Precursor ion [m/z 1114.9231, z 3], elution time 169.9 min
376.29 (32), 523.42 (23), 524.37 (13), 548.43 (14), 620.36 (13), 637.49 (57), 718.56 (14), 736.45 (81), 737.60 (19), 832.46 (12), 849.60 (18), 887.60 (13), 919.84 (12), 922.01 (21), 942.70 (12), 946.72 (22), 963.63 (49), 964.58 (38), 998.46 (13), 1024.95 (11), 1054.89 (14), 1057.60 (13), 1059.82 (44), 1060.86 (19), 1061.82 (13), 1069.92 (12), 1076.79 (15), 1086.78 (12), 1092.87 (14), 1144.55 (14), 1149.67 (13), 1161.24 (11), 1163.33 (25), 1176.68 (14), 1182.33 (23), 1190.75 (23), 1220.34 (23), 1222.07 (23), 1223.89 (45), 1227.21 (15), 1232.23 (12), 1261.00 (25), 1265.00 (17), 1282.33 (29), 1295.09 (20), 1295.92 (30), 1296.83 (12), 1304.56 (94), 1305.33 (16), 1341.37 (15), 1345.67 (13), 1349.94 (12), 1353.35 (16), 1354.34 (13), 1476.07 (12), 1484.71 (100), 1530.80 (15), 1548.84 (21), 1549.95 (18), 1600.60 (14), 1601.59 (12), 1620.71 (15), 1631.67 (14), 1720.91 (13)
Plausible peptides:
1) SSFLLDNQNSQNTVTASAGIAFLNIVNFK(tmt)	confident
Molecular formula: C146[13C]4H237N38[15N]O47 | Precursor error: +0.5 ppm | Cleavages seen: 13 of 28 | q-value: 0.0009 | Protein's organism: Mus musculus | Measured neutral mass: 3341.747 Da
Peak annotations: 376.29 is y1, 523.42 is y2, 548.43 is b5, 637.49 is y3, 718.56 is y4-H2O, 736.45 is y4, 737.60 is y4 isotope, 849.60 is y5, 963.63 is y6, 964.58 is y6 isotope, 998.46 is y17²⁺, 1024.95 is b20²⁺, 1076.79 is y7, 1190.75 is b23²⁺, 1223.89 is y8, 1304.56 is b25²⁺, 1484.71 is b28²⁺, 1530.80 is b14-H2O, 1548.84 is b14, 1549.95 is b14 isotope, 1720.91 is b16

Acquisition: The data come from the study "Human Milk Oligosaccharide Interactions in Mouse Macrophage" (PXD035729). Origin (species): Mus musculus. The sample: strain: RAW 264.7; material: macrophage cells; extract: streptavidin enrichment of probe-crosslinked proteins. Digestion protease: trypsin. The technique used to fragment the peptides was CID. Expect fragment mass errors of up to 0.5 m/z.